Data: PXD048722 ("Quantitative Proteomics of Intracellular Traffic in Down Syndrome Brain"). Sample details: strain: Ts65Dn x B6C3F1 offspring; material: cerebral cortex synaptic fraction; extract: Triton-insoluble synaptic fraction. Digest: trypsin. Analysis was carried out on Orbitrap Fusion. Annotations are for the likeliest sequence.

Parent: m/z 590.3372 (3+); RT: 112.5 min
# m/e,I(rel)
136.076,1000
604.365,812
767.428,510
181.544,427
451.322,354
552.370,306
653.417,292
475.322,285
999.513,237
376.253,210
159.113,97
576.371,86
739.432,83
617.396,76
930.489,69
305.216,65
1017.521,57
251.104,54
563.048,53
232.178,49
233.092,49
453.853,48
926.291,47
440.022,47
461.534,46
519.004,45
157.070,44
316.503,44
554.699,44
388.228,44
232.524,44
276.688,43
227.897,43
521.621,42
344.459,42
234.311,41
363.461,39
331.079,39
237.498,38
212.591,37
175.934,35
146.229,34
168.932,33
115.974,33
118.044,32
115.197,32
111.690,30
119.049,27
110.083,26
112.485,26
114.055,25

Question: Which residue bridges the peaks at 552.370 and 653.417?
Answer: The spacing comes out at 101.047. That corresponds to threonine (T), residue mass 101.048.

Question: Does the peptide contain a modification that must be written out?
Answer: Yes. What should be reported: a TMTpro tag on the N-terminus and a TMTpro tag on K10.

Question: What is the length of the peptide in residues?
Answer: 10 residues in total.

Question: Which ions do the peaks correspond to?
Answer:
- y1 +K[TMTpro], 451.322
- y2 +T, 552.370
- y2 2+, 276.688
- y3 +T, 653.417
- b1 +[TMTpro]-A, 376.253
- b2 +V, 475.322
- b3 +E, 604.365
- b4 +Y, 767.428
- b5 +Y, 930.489
- b6 +S, 1017.521
- b6-H2O, 999.513
- a3, 576.371
- a4, 739.432
- int(YS-H2O), 233.092
- int(YS), 251.104
- Y immonium, 136.076
- whole tag, 305.216

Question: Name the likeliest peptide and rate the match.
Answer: {"[TMTpro]-AVEYYSVTTK[TMTpro]": 0.99}

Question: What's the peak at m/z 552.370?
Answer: m/z 552.370 corresponds to y2, i.e. the last 2 residues (TK), charge 1+.